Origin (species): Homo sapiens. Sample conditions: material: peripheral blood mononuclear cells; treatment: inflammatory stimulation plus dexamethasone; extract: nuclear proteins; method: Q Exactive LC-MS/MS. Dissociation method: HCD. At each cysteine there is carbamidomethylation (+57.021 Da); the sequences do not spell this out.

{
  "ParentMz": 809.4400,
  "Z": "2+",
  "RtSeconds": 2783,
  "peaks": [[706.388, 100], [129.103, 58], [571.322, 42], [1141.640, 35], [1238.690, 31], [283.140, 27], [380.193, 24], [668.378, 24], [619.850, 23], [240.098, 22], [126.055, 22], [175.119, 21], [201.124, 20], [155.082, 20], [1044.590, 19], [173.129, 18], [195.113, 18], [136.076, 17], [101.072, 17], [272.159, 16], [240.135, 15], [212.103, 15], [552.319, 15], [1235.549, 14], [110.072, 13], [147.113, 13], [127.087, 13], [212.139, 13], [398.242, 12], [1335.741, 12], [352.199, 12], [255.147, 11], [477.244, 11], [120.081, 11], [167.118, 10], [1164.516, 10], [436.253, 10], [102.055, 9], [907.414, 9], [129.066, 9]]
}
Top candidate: AGGPPPPPAAVPGPGPGPK, near certain
Mods: none
Calculated mass: 1616.8675 Da
Share of listed intensity explained: 73%
Bond coverage: 9 of 18
Species: Homo sapiens
Peak labels:
- y1, 147.113
- y4, 398.242
- y6, 552.319
- y8, 706.388
- y12, 1044.590
- y13, 1141.640
- y13++, 571.322
- y14, 1238.690
- y14++, 619.850
- y15, 1335.741
- y15++, 668.378
- b2, 129.066
- b4, 283.140
- b5, 380.193
- b6, 477.244
- y1-H2O, 129.103
- a2, 101.072
- a4, 255.147
- a5, 352.199
- int GP-CO, 127.087
- int GP, 155.082
- int PP-CO, 167.118
- int PP, 195.113
- int GGP, 212.103
- int PAA, 240.135
- int PPAAV, 436.253